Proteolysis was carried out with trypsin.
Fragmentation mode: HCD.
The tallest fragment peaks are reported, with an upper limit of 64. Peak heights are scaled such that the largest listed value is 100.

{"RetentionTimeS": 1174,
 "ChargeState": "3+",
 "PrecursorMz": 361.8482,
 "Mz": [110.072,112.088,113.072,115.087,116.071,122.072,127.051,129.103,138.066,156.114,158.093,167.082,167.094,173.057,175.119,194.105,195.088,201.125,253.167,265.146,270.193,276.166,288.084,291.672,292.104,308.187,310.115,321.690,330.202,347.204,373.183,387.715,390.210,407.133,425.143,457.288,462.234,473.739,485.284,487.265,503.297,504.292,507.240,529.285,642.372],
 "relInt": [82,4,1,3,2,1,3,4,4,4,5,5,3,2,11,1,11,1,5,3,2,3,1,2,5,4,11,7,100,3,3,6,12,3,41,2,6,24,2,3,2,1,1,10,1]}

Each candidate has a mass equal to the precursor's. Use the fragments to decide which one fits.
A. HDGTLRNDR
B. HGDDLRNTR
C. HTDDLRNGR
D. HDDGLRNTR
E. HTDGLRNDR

B, namely HGDDLRNTR. Matched b and y ions per candidate: 5 for A, 9 for B, 3 for C, 7 for D and 2 for E.

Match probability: 99%
Identified fragments: {"175.119": "y1", "276.166": "y2", "390.210": "y3", "330.202": "y5++", "387.715": "y6++", "473.739": "y8++", "195.088": "b2", "310.115": "b3", "425.143": "b4", "158.093": "y1-NH3", "373.183": "y3-NH3", "529.285": "y4-NH3", "265.146": "y4-NH3++", "642.372": "y5-NH3", "321.690": "y5-NH3++", "292.104": "b3-H2O", "407.133": "b4-H2O", "167.094": "a2", "173.057": "internal GD", "270.193": "internal LR", "288.084": "internal GDD", "485.284": "internal LRNT", "110.072": "Imm-H", "112.088": "Imm-R-NH3"}